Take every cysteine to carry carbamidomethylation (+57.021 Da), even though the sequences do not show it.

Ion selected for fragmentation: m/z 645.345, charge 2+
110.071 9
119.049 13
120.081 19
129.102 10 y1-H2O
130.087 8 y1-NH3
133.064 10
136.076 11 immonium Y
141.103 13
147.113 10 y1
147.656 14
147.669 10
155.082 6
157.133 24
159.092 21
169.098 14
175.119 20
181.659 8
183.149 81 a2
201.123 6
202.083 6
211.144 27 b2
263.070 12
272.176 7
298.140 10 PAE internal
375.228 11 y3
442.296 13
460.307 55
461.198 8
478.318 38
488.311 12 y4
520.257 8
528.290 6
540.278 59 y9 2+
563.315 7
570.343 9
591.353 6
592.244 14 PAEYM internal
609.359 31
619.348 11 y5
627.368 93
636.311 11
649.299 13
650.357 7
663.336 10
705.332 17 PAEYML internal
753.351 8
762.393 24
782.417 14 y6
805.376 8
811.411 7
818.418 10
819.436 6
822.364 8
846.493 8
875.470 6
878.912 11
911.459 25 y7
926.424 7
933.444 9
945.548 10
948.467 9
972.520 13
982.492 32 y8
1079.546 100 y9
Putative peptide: PLPAEYMLLDK, 0.99
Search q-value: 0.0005; Protein match: Catalase-peroxidase (katG, P9WIE5); Protein positions: 603-613; Neutral mass: 1288.675 Da; Peptide ends: one end was not made by the enzyme; Residues the ladder does not order: P1-L2, L9-D10

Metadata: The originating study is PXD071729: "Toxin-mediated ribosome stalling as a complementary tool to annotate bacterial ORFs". Organism of origin: Mycobacterium tuberculosis H37Rv. Digestion of the proteins employed trypsin. The instrument in this experiment was Orbitrap Eclipse.